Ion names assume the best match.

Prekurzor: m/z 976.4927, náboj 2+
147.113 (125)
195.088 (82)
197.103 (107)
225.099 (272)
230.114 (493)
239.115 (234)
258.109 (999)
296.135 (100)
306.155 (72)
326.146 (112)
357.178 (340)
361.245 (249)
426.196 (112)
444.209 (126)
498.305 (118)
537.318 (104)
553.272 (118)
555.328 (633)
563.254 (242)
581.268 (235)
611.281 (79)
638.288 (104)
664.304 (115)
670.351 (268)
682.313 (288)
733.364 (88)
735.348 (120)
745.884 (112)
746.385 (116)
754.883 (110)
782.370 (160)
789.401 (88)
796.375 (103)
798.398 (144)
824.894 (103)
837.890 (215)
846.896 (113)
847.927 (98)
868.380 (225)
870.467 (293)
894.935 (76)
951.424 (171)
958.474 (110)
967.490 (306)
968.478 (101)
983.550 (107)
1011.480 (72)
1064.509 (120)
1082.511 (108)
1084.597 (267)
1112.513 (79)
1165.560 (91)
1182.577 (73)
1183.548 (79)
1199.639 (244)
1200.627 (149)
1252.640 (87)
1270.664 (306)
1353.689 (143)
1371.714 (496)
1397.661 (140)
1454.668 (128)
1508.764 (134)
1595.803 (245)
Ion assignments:
y1 +K	147.113
y3 +TI	361.245
y4 +H	498.305
y5 +G	555.328
y6 +D	670.351
y8 +TV	870.467
y9 +I	983.550
y10 +T	1084.597
y11 +D	1199.639
y12 +A	1270.664
y13 +T	1371.714
y14 +H	1508.764
y14^2	754.883
y15 +S	1595.803
y15^2	798.398
y16^2 +V	847.927
b2 +[Carbamidomethyl]-AE	258.109
b3 +V	357.178
b4 +S	444.209
b5 +H	581.268
b6 +T	682.313
b8 +AD	868.380
b10 +TI	1082.511
b11 +T	1183.548
b13 +VD	1397.661
b14 +G	1454.668
b15^2 +H	796.375
b16^2 +T	846.896
y5-H2O	537.318
y12-H2O	1252.640
y13-H2O	1353.689
y14-H2O^2	745.884
y14-NH3^2	746.385
y15-H2O^2	789.401
b4-H2O	426.196
b5-H2O	563.254
b6-H2O	664.304
b7-H2O	735.348
b9-H2O	951.424
b10-H2O	1064.509
b11-H2O	1165.560
b16-H2O^2	837.890
a2	230.114
a5	553.272
parent-H2O^2	967.490
internal GH	195.088
internal SH-CO	197.103
internal SH	225.099
internal HT	239.115
internal GHT	296.135
internal SHT	326.146
Call: [Carbamidomethyl]-AEVSHTADTITVDGHTIK
Posterior probability: 70%
Other contenders: none
Precursor neutral mass: 1950.971 Da

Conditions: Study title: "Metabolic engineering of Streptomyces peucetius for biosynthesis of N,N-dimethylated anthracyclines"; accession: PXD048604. The biological material was derived from Streptomyces peucetius subsp. caesius. Protein digestion was performed with trypsin. The spectra come from Q Exactive HF, and fragmentation was by HCD.